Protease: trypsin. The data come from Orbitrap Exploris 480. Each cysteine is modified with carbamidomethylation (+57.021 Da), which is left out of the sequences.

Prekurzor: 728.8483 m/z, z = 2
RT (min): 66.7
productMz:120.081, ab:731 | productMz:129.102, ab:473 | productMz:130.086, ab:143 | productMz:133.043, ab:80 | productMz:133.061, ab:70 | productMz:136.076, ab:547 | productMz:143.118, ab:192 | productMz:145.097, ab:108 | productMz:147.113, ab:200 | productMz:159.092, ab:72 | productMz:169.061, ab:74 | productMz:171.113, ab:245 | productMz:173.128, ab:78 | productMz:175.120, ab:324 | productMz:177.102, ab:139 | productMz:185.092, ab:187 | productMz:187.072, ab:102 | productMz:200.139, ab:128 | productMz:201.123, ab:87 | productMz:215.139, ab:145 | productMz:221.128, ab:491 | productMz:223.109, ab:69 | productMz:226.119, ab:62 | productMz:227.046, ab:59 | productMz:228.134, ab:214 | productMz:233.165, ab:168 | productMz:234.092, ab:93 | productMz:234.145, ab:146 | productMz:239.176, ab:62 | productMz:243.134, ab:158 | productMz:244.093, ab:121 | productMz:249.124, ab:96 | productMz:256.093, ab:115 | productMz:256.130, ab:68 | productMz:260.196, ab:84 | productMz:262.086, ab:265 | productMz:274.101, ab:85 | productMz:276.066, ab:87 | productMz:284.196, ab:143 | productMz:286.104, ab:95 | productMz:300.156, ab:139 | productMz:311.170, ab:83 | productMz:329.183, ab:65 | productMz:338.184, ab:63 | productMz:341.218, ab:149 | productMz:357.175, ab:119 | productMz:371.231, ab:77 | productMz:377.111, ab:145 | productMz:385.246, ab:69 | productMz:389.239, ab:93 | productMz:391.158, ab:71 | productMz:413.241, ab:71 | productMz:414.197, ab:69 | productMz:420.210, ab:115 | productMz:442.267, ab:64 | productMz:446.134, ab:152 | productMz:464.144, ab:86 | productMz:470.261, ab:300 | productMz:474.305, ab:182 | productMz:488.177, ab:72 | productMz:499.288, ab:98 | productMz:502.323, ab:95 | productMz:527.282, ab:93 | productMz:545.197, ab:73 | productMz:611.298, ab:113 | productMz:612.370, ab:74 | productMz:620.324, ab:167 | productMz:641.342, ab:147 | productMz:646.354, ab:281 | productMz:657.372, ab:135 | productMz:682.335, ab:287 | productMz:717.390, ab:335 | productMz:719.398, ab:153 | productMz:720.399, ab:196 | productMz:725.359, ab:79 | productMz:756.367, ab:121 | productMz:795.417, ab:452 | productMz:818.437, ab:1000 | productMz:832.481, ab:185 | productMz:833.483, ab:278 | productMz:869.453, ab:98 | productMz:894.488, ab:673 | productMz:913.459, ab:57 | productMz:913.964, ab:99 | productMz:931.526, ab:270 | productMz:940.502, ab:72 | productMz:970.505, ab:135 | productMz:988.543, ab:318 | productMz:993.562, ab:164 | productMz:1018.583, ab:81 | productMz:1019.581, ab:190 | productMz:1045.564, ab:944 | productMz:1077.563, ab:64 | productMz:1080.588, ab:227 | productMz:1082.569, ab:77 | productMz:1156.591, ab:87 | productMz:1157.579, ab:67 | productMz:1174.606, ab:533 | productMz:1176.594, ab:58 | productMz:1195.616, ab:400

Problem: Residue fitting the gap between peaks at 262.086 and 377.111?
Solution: The residue mass of aspartate (D) is 115.027, which matches the gap of 115.025.

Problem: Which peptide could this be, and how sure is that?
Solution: {"TCDSVVLACLYR": "confident, 99%"}

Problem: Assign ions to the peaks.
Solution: 133.04: imm(C(cam)); 136.08: imm(Y); 175.12: y1; 234.09: a2; 262.09: b2; 338.18: y2; 377.11: b3; 446.13: b4-H2O; 464.14: b4; 545.20: b5-H2O; 611.30: y4; 682.34: y5; 795.42: y6; 894.49: y7; 993.56: y8; 1080.59: y9; 1195.62: y10
Likely co-fragmented peptide: LGIEGGITAGDVTVR, charge 2, m/z 729.40; its peaks: 171.11: b2; 284.20: b3; 413.24: b4; 470.26: b5; 474.31: y4; 527.28: b6; 646.35: y6; 717.39: y7; 818.44: y8; 931.53: y9; 988.54: y10; 1045.56: y11; 1174.61: y12